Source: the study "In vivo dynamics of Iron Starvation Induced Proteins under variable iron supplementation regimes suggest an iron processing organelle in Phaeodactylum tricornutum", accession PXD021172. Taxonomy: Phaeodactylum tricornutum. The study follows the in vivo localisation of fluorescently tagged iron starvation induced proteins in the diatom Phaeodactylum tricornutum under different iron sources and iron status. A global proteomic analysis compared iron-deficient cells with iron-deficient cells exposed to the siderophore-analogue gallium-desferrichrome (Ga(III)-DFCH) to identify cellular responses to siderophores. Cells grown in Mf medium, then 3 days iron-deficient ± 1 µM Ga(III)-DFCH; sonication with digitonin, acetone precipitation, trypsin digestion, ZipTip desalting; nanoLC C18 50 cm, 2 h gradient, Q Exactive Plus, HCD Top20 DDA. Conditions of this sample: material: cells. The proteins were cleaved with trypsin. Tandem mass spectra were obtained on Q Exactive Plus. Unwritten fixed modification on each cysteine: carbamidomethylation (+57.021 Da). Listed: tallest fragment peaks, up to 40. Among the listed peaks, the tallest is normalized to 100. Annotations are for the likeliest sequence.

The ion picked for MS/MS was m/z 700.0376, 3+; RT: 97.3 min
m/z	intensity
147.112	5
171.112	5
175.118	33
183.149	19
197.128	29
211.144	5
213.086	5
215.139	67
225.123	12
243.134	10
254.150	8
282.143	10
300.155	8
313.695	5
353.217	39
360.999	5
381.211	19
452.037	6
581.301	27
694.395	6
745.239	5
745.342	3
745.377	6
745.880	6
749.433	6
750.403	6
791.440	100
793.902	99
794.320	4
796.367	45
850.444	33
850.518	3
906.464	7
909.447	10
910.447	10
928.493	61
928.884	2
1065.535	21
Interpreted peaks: {"internal IG": 171.112, "y1+": 175.118, "internal LP-CO": 183.149, "internal LP": 211.144, "a2+": 215.139, "b2-H2O+": 225.123, "b2+": 243.134, "b3-H2O+": 282.143, "b3+": 300.155, "b4-H2O+": 381.211, "y5+": 581.301, "y6+": 694.395, "y13++": 745.377, "y13++ isotope": 745.880, "y7+": 791.440, "y14++": 793.902, "y15++": 850.444, "y8-H2O+": 910.447, "y17++": 928.493}
Best hit: EIGVLPPIGFFDPLGFTTR plus a sodium ion in place of a proton (+21.982 Da), site not determined
Confidence: good, 90%
Organism: Phaeodactylum tricornutum
Neutral mass: 2097.091 Da